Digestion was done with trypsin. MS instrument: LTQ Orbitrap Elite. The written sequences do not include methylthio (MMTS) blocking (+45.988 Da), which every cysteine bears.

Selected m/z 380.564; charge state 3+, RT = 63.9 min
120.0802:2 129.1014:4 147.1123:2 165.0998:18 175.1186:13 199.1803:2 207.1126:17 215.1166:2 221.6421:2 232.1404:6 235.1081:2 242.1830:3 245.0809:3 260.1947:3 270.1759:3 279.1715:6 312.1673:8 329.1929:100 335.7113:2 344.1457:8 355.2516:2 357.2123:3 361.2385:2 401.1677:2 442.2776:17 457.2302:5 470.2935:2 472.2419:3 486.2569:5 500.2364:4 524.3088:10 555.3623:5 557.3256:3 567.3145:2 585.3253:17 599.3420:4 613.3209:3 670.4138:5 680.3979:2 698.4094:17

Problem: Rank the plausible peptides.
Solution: LKDEVLLPGR
ID confidence: high

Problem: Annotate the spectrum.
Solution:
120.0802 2 unassigned
129.1014 4 unassigned
147.1123 2 unassigned
165.0998 18 y3^2
175.1186 13 y1
199.1803 2 unassigned
207.1126 17 unassigned
215.1166 2 y2-NH3
221.6421 2 y4^2
232.1404 6 y2
235.1081 2 unassigned
242.1830 3 b2
245.0809 3 unassigned
260.1947 3 unassigned
270.1759 3 unassigned
279.1715 6 unassigned
312.1673 8 y3-NH3
329.1929 100 y3
335.7113 2 unassigned
344.1457 8 internal DEV
355.2516 2 unassigned
357.2123 3 b3
361.2385 2 unassigned
401.1677 2 unassigned
442.2776 17 y4
457.2302 5 internal DEVL
470.2935 2 unassigned
472.2419 3 internal KDEV
486.2569 5 b4
500.2364 4 unassigned
524.3088 10 unassigned
555.3623 5 y5
557.3256 3 a5
567.3145 2 b5-H2O
585.3253 17 b5
599.3420 4 unassigned
613.3209 3 unassigned
670.4138 5 a6
680.3979 2 b6-H2O
698.4094 17 b6

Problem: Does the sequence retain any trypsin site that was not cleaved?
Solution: 1 left uncut: after K2.